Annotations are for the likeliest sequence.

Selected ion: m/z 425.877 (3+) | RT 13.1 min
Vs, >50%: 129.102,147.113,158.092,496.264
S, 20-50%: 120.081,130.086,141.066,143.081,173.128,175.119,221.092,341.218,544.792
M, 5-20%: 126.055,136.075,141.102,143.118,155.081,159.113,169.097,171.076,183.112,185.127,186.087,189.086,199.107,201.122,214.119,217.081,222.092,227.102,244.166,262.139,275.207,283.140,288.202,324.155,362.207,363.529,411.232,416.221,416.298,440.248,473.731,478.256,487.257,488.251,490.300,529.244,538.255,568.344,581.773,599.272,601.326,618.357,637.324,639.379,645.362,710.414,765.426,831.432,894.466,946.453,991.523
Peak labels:
| m/z | ion |
|---|---|
| 175.119 | y1 |
| 288.202 | y2 |
| 416.298 | y3 |
| 645.362 | y5 |
| 831.432 | y7 |
| 416.221 | y7²⁺ |
| 946.453 | y8 |
| 473.731 | y8²⁺ |
| 538.255 | y9²⁺ |
| 581.773 | y10²⁺ |
| 201.122 | b2 |
| 158.092 | y1-NH3 |
| 529.244 | y9-H2O²⁺ |
| 183.112 | b2-H2O |
| 173.128 | a2 |
Proposed peptide: LSEDGENDKLR
ID confidence: confident, 99%
Not ruled out: none
Modified residues: none | Elemental formula: C51H86N16O22 | Monoisotopic mass: 1274.6103 Da | Cleavages seen: 8 of 10 | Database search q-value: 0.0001 | Precursor neutral mass: 1274.609 Da | Order not fixed by the main ion series: G5-E6, N7-D8
Apparently also in the isolation window: AAAAVQPPK (2+), giving b2 143.081, y1 147.113, b3 214.119, y2 244.166, y3 341.218, y5 568.344, y6 639.379, y7 710.414

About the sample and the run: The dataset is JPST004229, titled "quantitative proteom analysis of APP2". Organism(s): Arabidopsis thaliana. The study examines how Rubisco large subunit (RbcL) in Arabidopsis is processed at its N-terminus by chloroplast aminopeptidases (MetAP1C, AMPP2) and the acetyltransferase GNAT7. It asks how disrupting this pathway affects Rubisco assembly, stimulation and stability. This dataset is a quantitative proteome analysis related to AMPP2. Protease: trypsin. The instrument was Orbitrap Exploris 480, and the fragmentation method was HCD.